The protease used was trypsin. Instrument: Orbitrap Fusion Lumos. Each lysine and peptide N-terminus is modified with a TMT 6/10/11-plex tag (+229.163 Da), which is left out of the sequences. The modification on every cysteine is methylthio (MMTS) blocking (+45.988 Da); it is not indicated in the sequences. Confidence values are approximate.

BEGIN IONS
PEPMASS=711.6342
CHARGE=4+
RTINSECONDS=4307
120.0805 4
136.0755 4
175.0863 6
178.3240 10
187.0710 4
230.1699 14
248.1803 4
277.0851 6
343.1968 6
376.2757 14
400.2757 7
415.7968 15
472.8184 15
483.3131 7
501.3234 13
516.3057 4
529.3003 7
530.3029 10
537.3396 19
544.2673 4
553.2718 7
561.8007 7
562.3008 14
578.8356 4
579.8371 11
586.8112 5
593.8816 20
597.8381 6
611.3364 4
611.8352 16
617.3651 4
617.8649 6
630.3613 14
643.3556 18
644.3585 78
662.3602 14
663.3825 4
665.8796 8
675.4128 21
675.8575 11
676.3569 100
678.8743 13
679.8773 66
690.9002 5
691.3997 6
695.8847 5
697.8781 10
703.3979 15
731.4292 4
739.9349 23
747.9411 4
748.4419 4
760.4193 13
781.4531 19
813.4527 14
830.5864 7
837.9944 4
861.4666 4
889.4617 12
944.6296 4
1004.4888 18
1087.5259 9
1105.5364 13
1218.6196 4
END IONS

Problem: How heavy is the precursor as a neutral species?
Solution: It comes to 2842.508 Da, via (m/z − 1.00728) × 4.

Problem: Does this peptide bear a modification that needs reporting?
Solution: Yes. What should be reported: oxidation on W4 and oxidation on M10.

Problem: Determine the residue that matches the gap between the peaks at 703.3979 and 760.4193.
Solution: The two peaks differ by 57.0214; this matches glycine (G), residue mass 57.0215.

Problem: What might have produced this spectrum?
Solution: GITW[Oxidation]GEDTLM[Oxidation]EYLENPKK (0.90)

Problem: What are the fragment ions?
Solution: 376.2757 is y1; 830.5864 is y3; 415.7968 is y3++; 944.6296 is y4; 472.8184 is y4++; 537.3396 is y5++; 593.8816 is y6++; 675.4128 is y7++; 739.9349 is y8++; 813.4527 is y9++; 400.2757 is b2; 501.3234 is b3; 703.3979 is b4; 760.4193 is b5; 889.4617 is b6; 1004.4888 is b7; 1105.5364 is b8; 1218.6196 is b9; 781.4531 is y9-CH4SO++; 483.3131 is b3-H2O; 1087.5259 is b8-H2O; 861.4666 is a6; 136.0755 is imm(Y); 230.1699 is whole tag

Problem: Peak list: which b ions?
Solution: b2, b3, b4, b5, b6, b7, b8 and b9.

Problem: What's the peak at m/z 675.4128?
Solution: It is y7++ at m/z 675.4128: the last 7 residues (YLENPKK), charge 2+.